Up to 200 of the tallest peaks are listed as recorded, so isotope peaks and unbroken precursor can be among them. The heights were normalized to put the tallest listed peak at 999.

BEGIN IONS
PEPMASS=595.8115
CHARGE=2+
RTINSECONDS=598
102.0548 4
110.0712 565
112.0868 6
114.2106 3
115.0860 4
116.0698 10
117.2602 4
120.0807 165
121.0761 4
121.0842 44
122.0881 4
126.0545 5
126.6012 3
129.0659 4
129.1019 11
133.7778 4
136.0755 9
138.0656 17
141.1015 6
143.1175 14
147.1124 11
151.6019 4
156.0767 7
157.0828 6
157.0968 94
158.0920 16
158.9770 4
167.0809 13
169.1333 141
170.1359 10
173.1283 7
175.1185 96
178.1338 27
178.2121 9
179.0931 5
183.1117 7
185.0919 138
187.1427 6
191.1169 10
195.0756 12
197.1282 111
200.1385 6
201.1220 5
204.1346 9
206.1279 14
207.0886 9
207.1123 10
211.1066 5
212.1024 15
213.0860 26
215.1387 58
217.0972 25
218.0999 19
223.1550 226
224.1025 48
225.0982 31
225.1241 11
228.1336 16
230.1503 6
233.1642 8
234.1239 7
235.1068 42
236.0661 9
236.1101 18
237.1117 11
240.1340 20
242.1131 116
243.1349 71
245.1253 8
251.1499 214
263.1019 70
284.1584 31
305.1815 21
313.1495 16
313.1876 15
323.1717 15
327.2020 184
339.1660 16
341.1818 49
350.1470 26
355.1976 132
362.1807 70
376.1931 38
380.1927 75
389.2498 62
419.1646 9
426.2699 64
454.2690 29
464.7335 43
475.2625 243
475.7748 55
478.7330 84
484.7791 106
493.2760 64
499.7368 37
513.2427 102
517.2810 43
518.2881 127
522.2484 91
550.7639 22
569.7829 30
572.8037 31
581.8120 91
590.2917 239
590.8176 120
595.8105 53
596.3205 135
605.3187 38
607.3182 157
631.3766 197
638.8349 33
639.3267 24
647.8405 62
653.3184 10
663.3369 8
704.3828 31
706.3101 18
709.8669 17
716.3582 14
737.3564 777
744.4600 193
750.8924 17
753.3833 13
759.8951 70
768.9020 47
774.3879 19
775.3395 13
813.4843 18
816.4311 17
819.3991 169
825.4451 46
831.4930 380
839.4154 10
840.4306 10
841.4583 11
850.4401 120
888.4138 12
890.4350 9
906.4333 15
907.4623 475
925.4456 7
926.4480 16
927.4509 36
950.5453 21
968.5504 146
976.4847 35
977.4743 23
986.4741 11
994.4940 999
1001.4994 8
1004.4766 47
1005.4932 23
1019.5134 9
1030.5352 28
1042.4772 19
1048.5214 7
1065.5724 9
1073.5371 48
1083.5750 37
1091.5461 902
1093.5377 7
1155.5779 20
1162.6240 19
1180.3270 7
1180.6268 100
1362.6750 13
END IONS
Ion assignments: 175.1185 = y1 +R, 376.1931 = y3 +NS, 475.2625 = y4 +V, 590.2917 = y5 +D, 737.3564 = y6 +F, 850.4401 = y7 +I, 907.4623 = y8 +G, 994.4940 = y9 +S, 1091.5461 = y10 +P, 197.1282 = b2 +VP, 284.1584 = b3 +S, 341.1818 = b4 +G, 454.2690 = b5 +I, 716.3582 = b7 +FD, 158.0920 = y1-NH3, 245.1253 = y2-NH3, 890.4350 = y8-NH3, 976.4847 = y9-H2O, 977.4743 = y9-NH3, 1073.5371 = y10-H2O, 323.1717 = b4-H2O, 169.1333 = a2, 313.1876 = a4, 426.2699 = a5, 595.8105 = precursor(2+), 157.0968 = int PS-CO, 167.0809 = int PS-H2O, 185.0919 = int PS, 224.1025 = int PSG-H2O, 235.1068 = int FD-CO, 242.1131 = int PSG, 263.1019 = int FD, 355.1976 = int PSGI, 112.0868 = R-NH3 immonium, 120.0807 = F immonium, 121.0842 = F immonium iso1, 122.0881 = F immonium iso2, 170.1359 = a2 iso1
Sequences that fit: {"VPSGIFDVNSR": 0.99}
PTMs: none; Chemical formula: C52H83N15O17; Calculated monoisotopic mass: 1189.6091 Da; Precursor error: -0.6 ppm; Share of listed intensity explained: 50%; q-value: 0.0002

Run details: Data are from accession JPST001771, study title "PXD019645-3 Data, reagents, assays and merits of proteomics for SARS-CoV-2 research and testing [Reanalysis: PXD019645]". Sample details: material: cells. The digest was prepared with trypsin. Mass spectrometer: Orbitrap Fusion Lumos.